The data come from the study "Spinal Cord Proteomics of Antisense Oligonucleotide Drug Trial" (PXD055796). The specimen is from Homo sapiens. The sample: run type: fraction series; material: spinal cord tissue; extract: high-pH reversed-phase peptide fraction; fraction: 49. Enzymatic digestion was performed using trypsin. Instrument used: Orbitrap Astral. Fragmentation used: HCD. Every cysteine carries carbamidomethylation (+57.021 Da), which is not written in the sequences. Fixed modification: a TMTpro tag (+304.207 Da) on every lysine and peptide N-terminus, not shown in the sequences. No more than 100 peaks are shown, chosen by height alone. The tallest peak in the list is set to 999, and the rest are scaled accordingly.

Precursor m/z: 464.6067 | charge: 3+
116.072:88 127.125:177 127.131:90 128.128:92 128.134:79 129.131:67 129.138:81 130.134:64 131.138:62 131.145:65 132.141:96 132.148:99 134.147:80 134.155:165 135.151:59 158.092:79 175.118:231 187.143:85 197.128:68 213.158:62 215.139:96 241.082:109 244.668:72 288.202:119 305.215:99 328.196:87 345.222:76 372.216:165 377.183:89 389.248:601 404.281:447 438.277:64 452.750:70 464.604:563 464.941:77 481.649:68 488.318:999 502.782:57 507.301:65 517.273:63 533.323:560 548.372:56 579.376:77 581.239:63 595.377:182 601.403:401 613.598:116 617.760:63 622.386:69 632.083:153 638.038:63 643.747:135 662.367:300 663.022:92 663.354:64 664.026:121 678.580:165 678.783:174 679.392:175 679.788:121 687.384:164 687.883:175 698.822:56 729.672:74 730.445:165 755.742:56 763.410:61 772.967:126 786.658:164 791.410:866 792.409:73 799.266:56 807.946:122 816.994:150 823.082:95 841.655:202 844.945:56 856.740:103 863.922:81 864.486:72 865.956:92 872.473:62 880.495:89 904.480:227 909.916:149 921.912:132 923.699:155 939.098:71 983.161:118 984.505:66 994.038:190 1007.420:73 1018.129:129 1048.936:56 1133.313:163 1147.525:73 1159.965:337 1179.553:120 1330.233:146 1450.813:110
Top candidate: VEEEIVTLR
Confidence in the match: 0.99
PTMs: only the fixed ones | Molecular formula: C55[13C]7H107N13[15N]2O20 | Monoisotopic mass: 1390.7992 Da | Share of listed intensity explained: 49% | Bonds covered: 8 of 8 | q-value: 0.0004 | From protein: Tumor protein D54 (TPD52L2, O43399) | Measured neutral mass: 1390.798 Da
Fragment assignments:
* 127.125 = reporter ion
* 127.131 = reporter ion
* 128.128 = reporter ion
* 128.134 = reporter ion
* 129.131 = reporter ion
* 129.138 = reporter ion
* 130.134 = reporter ion
* 131.138 = reporter ion
* 131.145 = reporter ion
* 132.141 = reporter ion
* 132.148 = reporter ion
* 134.147 = reporter ion
* 134.155 = reporter ion
* 135.151 = reporter ion
* 158.092 = y1-NH3
* 175.118 = y1
* 288.202 = y2
* 305.215 = tag ion
* 389.248 = y3
* 404.281 = b1
* 464.604 = precursor+++
* 464.941 = precursor+++ isotope
* 488.318 = y4
* 533.323 = b2
* 601.403 = y5
* 662.367 = b3
* 730.445 = y6
* 763.410 = a4
* 791.410 = b4
* 792.409 = b4 isotope
* 904.480 = b5